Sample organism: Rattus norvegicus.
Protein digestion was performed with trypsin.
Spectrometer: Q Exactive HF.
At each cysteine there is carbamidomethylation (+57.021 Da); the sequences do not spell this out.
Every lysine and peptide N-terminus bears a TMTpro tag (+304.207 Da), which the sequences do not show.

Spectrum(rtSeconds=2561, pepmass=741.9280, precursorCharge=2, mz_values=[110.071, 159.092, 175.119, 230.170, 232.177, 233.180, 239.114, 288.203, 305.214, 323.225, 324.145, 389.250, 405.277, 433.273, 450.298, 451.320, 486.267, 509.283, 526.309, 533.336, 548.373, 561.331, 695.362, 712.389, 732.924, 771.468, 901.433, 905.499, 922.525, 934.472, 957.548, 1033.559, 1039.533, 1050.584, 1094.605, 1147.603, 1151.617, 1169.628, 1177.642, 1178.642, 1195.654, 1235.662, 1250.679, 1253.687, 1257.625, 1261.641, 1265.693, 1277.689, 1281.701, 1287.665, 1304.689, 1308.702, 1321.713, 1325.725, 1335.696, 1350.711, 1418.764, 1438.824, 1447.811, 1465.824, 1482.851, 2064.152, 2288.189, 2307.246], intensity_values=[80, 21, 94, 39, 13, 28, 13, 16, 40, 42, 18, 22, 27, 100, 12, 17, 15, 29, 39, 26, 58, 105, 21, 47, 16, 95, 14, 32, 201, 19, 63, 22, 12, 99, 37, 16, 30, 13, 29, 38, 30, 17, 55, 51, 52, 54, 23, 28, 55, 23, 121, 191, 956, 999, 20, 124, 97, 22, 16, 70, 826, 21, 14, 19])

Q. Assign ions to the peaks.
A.
y1 175.119
y2 288.203
y3 389.250
y4 526.309
y5 712.389
y7 922.525
y8 1050.584
b1 433.273
b2 561.331
b4 771.468
b5 957.548
b6 1094.605
b7 1195.654
y4-NH3 509.283
y5-NH3 695.362
y7-NH3 905.499
y8-NH3 1033.559
b7-H2O 1177.642
a1 405.277
a2 533.336
precursor-H2O++ 732.924
precursor 1482.851
Imm-H 110.071
Imm-W 159.092
whole tag 305.214
b7-H2O isotope 1178.642

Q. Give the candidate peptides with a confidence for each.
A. QQPIWHTLR (very strong, 99%)

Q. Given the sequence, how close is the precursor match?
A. With a calculated m/z of 741.9287, the error comes to -0.9 ppm.

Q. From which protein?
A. SBF1/SBF2 domain-containing protein (6430548M08Rikl, A6IZL7), residues 293 to 301.

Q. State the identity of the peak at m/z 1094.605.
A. The ion b6 gives the peak at m/z 1094.605; it corresponds to the first 6 residues (QQPIWH), charge 1+.